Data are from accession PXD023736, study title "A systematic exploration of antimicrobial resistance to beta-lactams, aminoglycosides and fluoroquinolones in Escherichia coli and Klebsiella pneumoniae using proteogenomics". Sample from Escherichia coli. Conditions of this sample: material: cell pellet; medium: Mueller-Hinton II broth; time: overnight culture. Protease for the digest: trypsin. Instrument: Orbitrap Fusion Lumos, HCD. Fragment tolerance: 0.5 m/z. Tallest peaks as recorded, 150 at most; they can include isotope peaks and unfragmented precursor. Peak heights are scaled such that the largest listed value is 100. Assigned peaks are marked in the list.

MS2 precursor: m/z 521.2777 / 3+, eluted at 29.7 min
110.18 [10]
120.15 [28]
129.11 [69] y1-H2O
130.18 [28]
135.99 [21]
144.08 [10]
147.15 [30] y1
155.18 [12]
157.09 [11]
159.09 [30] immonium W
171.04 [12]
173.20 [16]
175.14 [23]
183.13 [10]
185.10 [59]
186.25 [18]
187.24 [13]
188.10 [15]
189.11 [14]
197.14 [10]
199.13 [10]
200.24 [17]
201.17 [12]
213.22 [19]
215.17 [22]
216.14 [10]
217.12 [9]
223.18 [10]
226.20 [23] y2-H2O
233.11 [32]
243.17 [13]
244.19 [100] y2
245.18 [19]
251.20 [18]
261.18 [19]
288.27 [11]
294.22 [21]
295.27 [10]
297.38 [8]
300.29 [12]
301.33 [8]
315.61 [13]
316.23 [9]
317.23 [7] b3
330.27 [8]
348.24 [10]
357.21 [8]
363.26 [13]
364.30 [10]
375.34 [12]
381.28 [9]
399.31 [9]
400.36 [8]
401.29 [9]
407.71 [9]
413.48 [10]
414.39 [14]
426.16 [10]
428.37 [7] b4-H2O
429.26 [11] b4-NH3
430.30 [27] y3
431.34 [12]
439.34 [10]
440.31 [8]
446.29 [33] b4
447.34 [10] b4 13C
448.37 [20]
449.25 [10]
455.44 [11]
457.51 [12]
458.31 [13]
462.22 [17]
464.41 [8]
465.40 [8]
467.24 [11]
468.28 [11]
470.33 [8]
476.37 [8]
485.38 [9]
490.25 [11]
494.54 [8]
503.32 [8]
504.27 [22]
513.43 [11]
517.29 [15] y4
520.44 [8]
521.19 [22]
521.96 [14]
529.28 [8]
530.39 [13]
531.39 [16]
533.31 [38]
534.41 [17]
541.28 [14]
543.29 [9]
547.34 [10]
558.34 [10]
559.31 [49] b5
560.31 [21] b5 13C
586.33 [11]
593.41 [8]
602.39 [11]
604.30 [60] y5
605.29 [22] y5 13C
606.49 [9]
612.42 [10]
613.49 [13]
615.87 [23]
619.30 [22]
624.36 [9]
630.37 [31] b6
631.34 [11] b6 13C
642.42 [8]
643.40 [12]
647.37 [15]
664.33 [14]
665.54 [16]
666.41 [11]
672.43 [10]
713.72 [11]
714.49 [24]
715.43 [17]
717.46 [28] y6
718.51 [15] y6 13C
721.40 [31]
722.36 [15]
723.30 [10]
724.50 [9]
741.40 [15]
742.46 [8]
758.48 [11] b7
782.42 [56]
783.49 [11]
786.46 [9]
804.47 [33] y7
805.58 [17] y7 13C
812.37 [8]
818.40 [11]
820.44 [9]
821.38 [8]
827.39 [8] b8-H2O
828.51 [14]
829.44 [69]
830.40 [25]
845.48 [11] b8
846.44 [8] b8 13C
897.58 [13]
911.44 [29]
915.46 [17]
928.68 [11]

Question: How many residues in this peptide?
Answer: A total of 14 residues.

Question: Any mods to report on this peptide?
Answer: No reportable modification.

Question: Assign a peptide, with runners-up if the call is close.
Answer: KTSELAQSLSSWPK (prob. 99%)

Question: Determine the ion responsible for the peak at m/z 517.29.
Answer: The peak at m/z 517.29 is the ion y4, which here means the last 4 residues (SWPK), charge 1+.

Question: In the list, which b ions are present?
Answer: b3, b4, b5, b6, b7 and b8.

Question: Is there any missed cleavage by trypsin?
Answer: The peptide has 1, after K1.

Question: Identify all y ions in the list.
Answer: y1, y2, y3, y4, y5, y6 and y7.